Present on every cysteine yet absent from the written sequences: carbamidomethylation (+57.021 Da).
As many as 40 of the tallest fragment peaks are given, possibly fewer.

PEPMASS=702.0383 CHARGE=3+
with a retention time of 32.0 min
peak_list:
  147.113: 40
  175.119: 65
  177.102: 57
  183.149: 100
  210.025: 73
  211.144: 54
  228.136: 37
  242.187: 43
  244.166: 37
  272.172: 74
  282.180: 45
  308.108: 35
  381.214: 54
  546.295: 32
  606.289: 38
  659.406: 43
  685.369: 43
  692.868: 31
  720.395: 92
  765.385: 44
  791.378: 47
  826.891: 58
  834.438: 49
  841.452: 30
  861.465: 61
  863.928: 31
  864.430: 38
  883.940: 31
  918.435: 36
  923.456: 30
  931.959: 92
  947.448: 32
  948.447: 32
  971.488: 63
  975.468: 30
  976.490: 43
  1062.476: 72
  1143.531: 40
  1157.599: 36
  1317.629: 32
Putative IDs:
1) LKPLATYCSVHNPEISFK | 99%
Molecular formula: C96H150N24O27S; Intensity explained: 37%; Bond coverage: 10 of 17; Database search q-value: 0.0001; From protein: Nucleoside-triphosphatase 2 (NTP1, Q27895); Location: 389-406; Protein's organism: Toxoplasma gondii; Measured neutral mass: 2103.093 Da; Order not fixed by the main ion series: L1-K2, P3-L4, T6-Y7, S9-V10, P13-I15, S16-F17
Assigned peaks: 147.113 -> y1 | 242.187 -> b2 | 282.180 -> PLA internal | 381.214 -> y3 | 546.295 -> PLATY internal | 720.395 -> y6 | 791.378 -> y13^2 | 826.891 -> y14^2 | 834.438 -> y7 | 923.456 -> y16-17^2 | 931.959 -> y16^2 | 971.488 -> y8 | 1157.599 -> y10 | 1317.629 -> y11

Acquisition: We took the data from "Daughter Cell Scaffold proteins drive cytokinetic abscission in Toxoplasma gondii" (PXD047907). Species: Toxoplasma gondii GT1. Sample conditions: material: tachyzoites. The digesting enzyme was trypsin. Acquisition instrument: Q Exactive.